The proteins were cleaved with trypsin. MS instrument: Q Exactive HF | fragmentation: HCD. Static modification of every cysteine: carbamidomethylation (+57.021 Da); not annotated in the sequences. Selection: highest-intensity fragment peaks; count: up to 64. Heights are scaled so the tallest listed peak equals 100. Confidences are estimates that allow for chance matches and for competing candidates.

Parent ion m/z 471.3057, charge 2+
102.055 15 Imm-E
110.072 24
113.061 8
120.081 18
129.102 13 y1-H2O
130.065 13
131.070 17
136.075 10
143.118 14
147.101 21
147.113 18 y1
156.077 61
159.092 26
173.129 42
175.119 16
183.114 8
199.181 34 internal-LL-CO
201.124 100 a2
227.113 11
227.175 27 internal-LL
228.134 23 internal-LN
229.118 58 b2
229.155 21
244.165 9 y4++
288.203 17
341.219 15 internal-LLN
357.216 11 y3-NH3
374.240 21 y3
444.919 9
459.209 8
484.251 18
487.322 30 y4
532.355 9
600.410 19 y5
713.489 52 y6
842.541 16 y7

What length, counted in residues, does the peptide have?
The peptide is 8 residues long.

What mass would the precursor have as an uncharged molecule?
By the relation M = (m/z − 1.00728) × 2, M is 940.597 Da.

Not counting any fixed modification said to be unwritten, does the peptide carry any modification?
Modifications to report: none.

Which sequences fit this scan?
VELLLNLK (confident)

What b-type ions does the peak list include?
b2.

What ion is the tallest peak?
m/z 201.124 is assigned as a2, that is, the first 2 residues (VE), charge 1+, minus CO.